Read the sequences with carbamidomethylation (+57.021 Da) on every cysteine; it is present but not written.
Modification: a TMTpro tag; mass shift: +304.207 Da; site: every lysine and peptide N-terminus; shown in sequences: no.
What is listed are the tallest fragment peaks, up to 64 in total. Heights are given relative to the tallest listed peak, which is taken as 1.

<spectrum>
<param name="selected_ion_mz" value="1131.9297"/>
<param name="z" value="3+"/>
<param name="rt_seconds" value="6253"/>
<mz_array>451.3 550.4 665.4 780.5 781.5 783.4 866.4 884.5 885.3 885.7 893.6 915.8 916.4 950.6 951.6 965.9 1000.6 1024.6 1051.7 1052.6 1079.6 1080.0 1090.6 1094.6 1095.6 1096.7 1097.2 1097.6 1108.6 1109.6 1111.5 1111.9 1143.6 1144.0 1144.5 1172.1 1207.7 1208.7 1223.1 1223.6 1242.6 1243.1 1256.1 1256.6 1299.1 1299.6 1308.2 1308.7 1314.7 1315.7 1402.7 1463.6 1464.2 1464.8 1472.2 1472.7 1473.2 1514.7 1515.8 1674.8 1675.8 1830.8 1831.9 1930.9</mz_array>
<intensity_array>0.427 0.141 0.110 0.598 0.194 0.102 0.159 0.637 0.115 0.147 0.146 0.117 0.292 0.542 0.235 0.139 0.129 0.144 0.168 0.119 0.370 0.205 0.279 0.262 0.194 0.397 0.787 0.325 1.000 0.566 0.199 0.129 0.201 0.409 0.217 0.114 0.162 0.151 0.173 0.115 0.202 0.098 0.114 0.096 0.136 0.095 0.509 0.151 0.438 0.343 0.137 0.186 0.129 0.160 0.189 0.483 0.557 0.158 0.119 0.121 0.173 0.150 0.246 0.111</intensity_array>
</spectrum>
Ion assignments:
* 451.3 = y1 +K
* 550.4 = y2 +V
* 665.4 = y3 +D
* 780.5 = y4 +D
* 893.6 = y5 +I
* 950.6 = y6 +G
* 1051.7 = y7 +T
* 1108.6 = y8 +G
* 1207.7 = y9 +V
* 1464.8 = y11 +EQ
* 1256.1 = y21++
* 783.4 = b4
* 884.5 = b5 +T
* 1094.6 = b7 +PL
* 1314.7 = b9 +GY
* 1514.7 = b11 +SL
* 1674.8 = b12 +C
* 1830.8 = b14 +GV
* 916.4 = b14++
* 965.9 = b15++ +V
* 1144.0 = b18++ +EQV
* 1172.1 = b19++ +G
* 1223.1 = b20++ +T
* 1472.7 = b25++
* 1090.6 = y8-H2O
* 866.4 = b13++ or b5-H2O
* 781.5 = y4 M+1
* 885.3 = b5 M+1
* 951.6 = y6 M+1
* 1052.6 = y7 M+1
* 1095.6 = b7 M+1
* 1109.6 = y8 M+1
* 1208.7 = y9 M+1
* 1315.7 = b9 M+1
* 1515.8 = b11 M+1
Putative IDs:
  LDSYTPLGYSLCGVVEQVGTGIDDVK [99%]
Modified residues: only the fixed ones
Chemical formula: C138[13C]14H243N31[15N]4O49S
Theoretical neutral mass: 3392.7671 Da
Share of listed intensity explained: 59%
Bonds covered: 17 of 25
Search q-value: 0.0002
Protein match: Myo-inositol 2-dehydrogenase (KY5_0161c, A0A291Q0G0)
Residues: 87-112
Species: Streptomyces formicae
Precursor neutral mass: 3392.767 Da

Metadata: The origin of the sample is Streptomyces formicae. The sample: material: whole-cell biomass; medium: SFM agar; time: 5 days growth. Proteolytic enzyme: trypsin. Measured on Orbitrap Eclipse (CID). Fragment m/z values are accurate only to about 0.5.